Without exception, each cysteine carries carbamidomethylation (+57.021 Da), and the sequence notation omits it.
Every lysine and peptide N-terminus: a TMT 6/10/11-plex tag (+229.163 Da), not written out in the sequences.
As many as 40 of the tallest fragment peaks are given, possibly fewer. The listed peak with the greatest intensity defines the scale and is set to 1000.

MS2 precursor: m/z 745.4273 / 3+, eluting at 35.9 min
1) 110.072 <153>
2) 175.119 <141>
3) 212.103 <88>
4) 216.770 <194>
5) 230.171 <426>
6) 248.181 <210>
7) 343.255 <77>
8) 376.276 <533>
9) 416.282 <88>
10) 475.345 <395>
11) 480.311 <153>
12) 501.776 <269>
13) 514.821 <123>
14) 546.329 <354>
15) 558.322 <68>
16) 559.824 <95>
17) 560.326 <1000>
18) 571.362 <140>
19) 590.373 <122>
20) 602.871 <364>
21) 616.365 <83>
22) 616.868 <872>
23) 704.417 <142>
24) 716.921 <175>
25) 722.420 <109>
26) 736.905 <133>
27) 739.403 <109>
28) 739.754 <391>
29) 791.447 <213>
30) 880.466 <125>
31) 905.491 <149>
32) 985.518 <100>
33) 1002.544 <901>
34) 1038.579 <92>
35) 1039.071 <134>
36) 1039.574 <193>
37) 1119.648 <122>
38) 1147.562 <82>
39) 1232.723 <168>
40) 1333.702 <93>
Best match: KLMQCLPNSNDVK, secure
PTMs: only the fixed ones
Elemental formula: C88[13C]12H171N22[15N]3O27S2
Calculated monoisotopic mass: 2233.2531 Da
Precursor error: +3.1 ppm
From protein: C4b-binding protein alpha chain (C4bpa, Q63514)
Location: 517-529
Species: Rattus norvegicus
Residues whose order the peaks leave open: K1-M3
What each peak is: 376.28 y1, 475.35 y2, 590.37 y3, 704.42 y4, 791.45 y5, 905.49 y6, 1002.54 y7, 501.78 y7^2, 558.32 y8^2, 416.28 b3^2, 480.31 b4^2, 1119.65 b5, 560.33 b5^2, 1232.72 b6, 616.87 b6^2, 722.42 b8^2, 880.47 b11^2, 985.52 y7-17, 739.75 p-17^3, 212.10 internal PN, 230.17 whole tag

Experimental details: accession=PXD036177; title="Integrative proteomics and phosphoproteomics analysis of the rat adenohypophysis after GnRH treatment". The sample comes from Rattus norvegicus. Sample conditions: material: adenohypophysis; multiplexed conditions: negative control and GnRH (gonadorelin) treated. Protein digestion was performed with trypsin. Precursors were fragmented using HCD; instrument: Q Exactive HF.